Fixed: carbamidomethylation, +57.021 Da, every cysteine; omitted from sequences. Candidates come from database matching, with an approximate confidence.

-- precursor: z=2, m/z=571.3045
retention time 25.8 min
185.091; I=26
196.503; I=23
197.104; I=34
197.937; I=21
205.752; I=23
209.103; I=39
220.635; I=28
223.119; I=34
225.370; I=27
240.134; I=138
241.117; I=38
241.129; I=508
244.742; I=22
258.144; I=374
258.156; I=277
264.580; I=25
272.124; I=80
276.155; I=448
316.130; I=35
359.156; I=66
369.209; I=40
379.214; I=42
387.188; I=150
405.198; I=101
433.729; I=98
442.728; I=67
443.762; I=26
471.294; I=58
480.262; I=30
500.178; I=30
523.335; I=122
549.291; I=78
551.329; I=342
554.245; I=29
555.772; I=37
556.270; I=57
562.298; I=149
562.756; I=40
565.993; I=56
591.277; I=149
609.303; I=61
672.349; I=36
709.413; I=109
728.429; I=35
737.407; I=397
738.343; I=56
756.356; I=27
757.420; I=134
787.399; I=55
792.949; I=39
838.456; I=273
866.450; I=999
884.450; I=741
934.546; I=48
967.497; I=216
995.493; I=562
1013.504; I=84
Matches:
#1 TRPPVWEEK | 99%
Theoretical neutral mass: 1140.5928 Da
Intensity explained: 81%
Bond coverage: 6 of 8
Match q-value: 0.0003
From protein: Putative phosphate metabolism protein (CTHT_0037950, G0S887)
Protein positions: 863-871
Protein's organism: Chaetomium thermophilum
Observed mass: 1140.594 Da
Interpreted peaks:
ion	m/z
b2-NH3	241.13
y2-H2O	258.14
b2	258.16
y2	276.16
int WE	316.13
b6++	369.21
y3-H2O	387.19
y3	405.20
b7++	433.73
y7++	442.73
int PPVW	480.26
a5	523.34
b5	551.33
parent-H2O++	562.30
y4	591.28
int PPVWE	609.30
a6	709.41
b6	737.41
int PPVWEE	738.34
y6	787.40
a7	838.46
b7	866.45
y7	884.45
a8	967.50
b8	995.49

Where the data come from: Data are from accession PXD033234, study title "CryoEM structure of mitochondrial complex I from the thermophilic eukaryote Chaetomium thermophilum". Derived from Thermochaetoides thermophila. Sample details: material: purified mitochondrial complex I. Enzyme used for proteolysis: trypsin. MS/MS on Orbitrap Fusion Lumos, fragmentation by HCD.